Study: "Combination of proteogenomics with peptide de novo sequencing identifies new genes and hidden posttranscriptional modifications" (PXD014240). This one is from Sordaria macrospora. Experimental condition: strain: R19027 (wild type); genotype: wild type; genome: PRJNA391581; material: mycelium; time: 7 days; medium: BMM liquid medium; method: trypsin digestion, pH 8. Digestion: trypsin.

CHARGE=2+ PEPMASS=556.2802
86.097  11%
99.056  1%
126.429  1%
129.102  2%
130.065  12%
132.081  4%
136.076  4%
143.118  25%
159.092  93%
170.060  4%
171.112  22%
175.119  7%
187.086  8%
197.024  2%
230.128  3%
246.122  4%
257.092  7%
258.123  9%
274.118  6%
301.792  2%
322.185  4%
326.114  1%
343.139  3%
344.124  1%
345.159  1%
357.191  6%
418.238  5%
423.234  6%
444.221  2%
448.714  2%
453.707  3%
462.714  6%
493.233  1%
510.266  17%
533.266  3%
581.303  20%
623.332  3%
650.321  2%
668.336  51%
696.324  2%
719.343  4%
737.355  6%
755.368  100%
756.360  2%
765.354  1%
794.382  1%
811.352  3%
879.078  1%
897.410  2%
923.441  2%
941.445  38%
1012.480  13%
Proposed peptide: VAWSSASTFR (confidence 99%)
Modified residues: none
Chemical formula: C50H74N14O15
Calculated mass: 1110.5458 Da
Precursor mass error: +0.0 ppm
Termini: one end was not made by the enzyme
Stretches of unproven order: none
Assignments: 755.368: y7+, 159.092: imm. W, 668.336: y6+, 941.445: y8+, 143.118: a2+, 171.112: b2+, 581.303: y5+, 510.266: y4+, 1012.480: y9+, 258.123: int. AW, 175.119: y1+, 423.234: y3+, 274.118: int. WS, 462.714: y8-NH3++, 737.355: y7-H2O+, 357.191: b3+, 246.122: int. WS-CO, 322.185: y2+, 230.128: int. AW-CO, 444.221: b4+, 923.441: y8-H2O+, 650.321: y6-H2O+